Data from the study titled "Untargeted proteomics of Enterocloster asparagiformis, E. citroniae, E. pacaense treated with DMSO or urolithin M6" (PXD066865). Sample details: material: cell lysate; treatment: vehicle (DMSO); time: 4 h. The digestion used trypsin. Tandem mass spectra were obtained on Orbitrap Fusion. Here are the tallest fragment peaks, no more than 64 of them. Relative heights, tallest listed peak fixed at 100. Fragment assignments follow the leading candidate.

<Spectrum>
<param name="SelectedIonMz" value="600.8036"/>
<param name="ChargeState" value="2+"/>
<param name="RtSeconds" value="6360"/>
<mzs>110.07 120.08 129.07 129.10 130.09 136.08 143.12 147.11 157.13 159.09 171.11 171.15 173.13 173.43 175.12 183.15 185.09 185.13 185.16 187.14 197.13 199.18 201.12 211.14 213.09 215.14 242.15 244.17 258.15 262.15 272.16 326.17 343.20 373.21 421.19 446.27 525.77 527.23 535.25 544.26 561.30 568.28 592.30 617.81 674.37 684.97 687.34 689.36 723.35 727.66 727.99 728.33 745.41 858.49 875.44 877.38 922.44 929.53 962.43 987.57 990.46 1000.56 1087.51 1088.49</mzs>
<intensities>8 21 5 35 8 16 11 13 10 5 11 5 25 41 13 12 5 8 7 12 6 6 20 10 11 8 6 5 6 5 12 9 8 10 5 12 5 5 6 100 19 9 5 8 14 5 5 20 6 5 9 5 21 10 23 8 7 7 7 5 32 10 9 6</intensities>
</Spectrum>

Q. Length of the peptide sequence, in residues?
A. 10 residues long.

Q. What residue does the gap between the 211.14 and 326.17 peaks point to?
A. Spacing 115.03 -> aspartate (D), residue mass 115.03.

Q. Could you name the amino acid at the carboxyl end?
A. Arginine (R).

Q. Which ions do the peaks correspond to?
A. {"175.12": "y1", "262.15": "y2", "446.27": "y4", "561.30": "y5", "689.36": "y6", "875.44": "y7", "990.46": "y8", "1087.51": "y9", "544.26": "y9^2+", "211.14": "b2", "326.17": "b3", "535.25": "y9-H2O^2+", "183.15": "a2", "272.16": "internal ALS", "527.23": "internal PDWQ", "159.09": "imm(W)"}

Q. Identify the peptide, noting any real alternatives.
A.
  LPDWQDALSR - 99%

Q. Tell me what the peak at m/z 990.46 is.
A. At m/z 990.46: y8, corresponding to the last 8 residues (DWQDALSR), charge 1+.

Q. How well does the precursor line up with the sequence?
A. The calculated m/z equals 600.8040; accordingly, the error equals -0.7 ppm.